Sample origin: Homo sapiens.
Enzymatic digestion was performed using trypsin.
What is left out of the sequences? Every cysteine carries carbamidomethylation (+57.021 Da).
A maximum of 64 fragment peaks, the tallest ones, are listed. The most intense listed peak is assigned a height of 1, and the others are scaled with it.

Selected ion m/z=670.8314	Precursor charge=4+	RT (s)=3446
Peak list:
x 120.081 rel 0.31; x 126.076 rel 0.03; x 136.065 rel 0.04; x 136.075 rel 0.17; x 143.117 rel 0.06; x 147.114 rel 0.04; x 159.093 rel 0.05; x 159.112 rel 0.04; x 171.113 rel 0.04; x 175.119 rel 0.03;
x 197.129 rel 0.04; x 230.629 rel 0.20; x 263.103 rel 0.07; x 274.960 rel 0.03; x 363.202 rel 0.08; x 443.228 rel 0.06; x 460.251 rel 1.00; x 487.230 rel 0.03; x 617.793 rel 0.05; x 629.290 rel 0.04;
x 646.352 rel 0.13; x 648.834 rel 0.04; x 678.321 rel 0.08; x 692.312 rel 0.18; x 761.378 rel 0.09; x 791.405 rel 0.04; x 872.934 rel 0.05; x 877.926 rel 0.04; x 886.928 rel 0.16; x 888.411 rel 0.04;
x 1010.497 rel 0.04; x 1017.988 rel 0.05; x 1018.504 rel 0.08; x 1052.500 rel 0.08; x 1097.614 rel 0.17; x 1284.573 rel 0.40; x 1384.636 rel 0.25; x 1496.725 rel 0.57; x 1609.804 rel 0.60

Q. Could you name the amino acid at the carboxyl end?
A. R, that is, arginine.

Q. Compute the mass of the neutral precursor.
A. The neutral mass is 2679.296 Da, from (m/z − 1.00728) × 4.

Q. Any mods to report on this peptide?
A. No modification to report.

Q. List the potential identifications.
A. {"YVSHFETEGPHVLLYFDSVPTSR": 0.99}

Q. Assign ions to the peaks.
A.
F immonium: 120.08
Y immonium: 136.08
y_1: 175.12
internal VP: 197.13
y_4++: 230.63
internal FD: 263.10
y_3: 363.20
y_4-NH3: 443.23
y_4: 460.25
b_4: 487.23
y_6: 646.35
b_12++: 692.31
y_7: 761.38
b_15-H2O++: 877.93
b_15++: 886.93
b_17++: 1017.99
b_18-H2O++: 1052.50
b_11: 1284.57
b_13: 1496.73
b_14: 1609.80

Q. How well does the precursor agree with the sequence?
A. Expected m/z 670.8315; deviation -0.2 ppm.

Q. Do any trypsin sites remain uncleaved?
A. None present.